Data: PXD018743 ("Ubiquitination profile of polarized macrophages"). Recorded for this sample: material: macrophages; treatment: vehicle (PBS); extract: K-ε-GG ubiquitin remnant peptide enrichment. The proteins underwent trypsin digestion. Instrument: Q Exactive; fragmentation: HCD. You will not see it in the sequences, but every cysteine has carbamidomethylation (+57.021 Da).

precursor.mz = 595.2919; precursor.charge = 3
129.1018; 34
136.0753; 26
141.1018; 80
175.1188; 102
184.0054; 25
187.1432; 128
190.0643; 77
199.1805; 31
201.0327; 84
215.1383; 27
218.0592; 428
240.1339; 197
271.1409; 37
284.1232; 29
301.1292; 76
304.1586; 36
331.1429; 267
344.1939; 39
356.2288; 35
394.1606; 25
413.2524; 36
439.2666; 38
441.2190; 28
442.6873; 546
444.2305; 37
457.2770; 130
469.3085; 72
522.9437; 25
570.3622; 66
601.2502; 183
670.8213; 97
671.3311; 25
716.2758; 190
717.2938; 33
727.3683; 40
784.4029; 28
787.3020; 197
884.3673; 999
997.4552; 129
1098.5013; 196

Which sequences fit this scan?
1. GCLLK(gg)TLPADCHER | 0.99

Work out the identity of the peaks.
884.3673 y7; 442.6873 y7++; 218.0592 b2; 331.1429 b3; 1098.5013 y9; 716.2758 y5; 601.2502 y4; 457.2770 int(LK(gg)T); 997.4552 y8; 187.1432 int(TL-CO); 175.1188 y1; 670.8213 y10++; 190.0643 a2; 301.1292 y4++; 570.3622 int(LLK(gg)T); 727.3683 y11++; 344.1939 int(K(gg)T); 439.2666 int(LK(gg)T-H2O); 444.2305 b4; 304.1586 y2; 356.2288 int(LK(gg)); 284.1232 int(PAD); 441.2190 y3; 215.1383 int(TL); 394.1606 y6++; 522.9437 y12+++